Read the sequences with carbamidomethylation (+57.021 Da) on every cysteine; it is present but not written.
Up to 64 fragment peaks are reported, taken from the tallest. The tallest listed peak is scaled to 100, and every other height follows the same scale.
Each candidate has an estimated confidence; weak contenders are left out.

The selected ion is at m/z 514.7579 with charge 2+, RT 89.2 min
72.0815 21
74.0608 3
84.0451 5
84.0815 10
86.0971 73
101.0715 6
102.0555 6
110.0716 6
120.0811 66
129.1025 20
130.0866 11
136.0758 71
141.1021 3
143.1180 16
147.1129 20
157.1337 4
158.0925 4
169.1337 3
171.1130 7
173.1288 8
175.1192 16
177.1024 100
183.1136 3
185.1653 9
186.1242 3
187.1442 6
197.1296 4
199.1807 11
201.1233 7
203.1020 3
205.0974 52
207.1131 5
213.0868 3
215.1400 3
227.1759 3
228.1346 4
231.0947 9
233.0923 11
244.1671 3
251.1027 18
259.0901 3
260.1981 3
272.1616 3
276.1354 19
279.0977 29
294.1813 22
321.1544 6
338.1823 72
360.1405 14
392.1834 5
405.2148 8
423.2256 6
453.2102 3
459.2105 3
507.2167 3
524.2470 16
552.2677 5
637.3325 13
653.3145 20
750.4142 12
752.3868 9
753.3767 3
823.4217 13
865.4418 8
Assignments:
175.1192 → y1
338.1823 → y2
453.2102 → y3
524.2470 → y4
637.3325 → y5
750.4142 → y6
865.4418 → y7
279.0977 → b2
392.1834 → b3
158.0925 → y1-NH3
321.1544 → y2-NH3
507.2167 → y4-NH3
251.1027 → a2
86.0971 → immonium L/I
136.0758 → immonium Y
First choice: YDLIADYR (prob. 0.99)
Mods: none
Formula: C47H69N11O15
Share of listed intensity explained: 37%
Backbone bonds with an ion: 7 of 7
Protein match: Large ribosomal subunit protein bL19m (mrpl-19, Q95Y83)
Residues: 241-248
Residues the ladder does not order: none

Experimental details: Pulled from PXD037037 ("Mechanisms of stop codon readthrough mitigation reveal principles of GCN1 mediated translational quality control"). Species in the dataset: Caenorhabditis elegans and Homo sapiens. The digestion used trypsin. The mass spectrometer used was Q Exactive HF, with HCD as the fragmentation method.